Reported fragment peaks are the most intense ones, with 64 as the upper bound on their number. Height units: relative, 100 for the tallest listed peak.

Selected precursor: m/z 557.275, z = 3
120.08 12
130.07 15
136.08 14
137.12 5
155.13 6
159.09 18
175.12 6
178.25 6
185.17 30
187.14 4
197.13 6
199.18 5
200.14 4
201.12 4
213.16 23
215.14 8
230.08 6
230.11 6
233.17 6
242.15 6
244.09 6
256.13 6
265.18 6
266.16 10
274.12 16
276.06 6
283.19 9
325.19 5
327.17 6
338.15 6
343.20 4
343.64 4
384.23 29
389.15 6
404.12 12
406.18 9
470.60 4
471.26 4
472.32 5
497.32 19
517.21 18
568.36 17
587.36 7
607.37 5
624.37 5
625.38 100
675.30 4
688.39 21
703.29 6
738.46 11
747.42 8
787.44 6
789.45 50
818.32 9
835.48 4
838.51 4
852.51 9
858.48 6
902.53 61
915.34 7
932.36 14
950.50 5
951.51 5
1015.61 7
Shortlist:
1. IC(+57.02)DQWDNLGALTQK(+8.01), 99%
Mods: carbamidomethylation on C2 and a heavy SILAC label on K14
Chemical formula: C65[13C]6H112N18[15N]2O24S
Monoisotopic mass: 1668.8021 Da
Intensity explained: 53%
Bonds covered: 12 of 13
Protein's organism: Homo sapiens
Order taken from the database: I1-C2
Fragment annotation:
y6+ 625.38
y3+ 384.23
y4+ 497.32
W immonium 159.09
b4+ 517.21
y5+ 568.36
b2+ 274.12
b7+ 932.36
int C(+57.02)DQ 404.12
y7+ 738.46
y2-NH3+ 266.16
y2+ 283.19
b6+ 818.32
y8+ 852.51
int LT 215.14
y1+ 155.13
y2-H2O+ 265.18
int LT-H2O 197.13
int C(+57.02)D 276.06
int TQ 230.11
b3+ 389.15
int DQ 244.09
int DN 230.08
int LGA 242.15
b5+ 703.29
int LTQ-H2O 325.19
y1-H2O+ 137.12
y9-NH3+ isotope 951.51
y9-NH3+ 950.50
y6-H2O+ 607.37
int LTQ 343.20
a5+ 675.30
y8-NH3+ 835.48
int LT-CO 187.14

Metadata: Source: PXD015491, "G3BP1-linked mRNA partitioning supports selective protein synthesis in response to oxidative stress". Sample: Homo sapiens. Sample conditions: strain: PC-3; material: cells; extract: streptavidin pull-down of APEX-biotinylated proteins; silac mix: light empty-vector APEX control and heavy APEX-G3BP1. Cleavage enzyme: trypsin. Note that the data were acquired on Orbitrap Fusion Lumos with HCD fragmentation.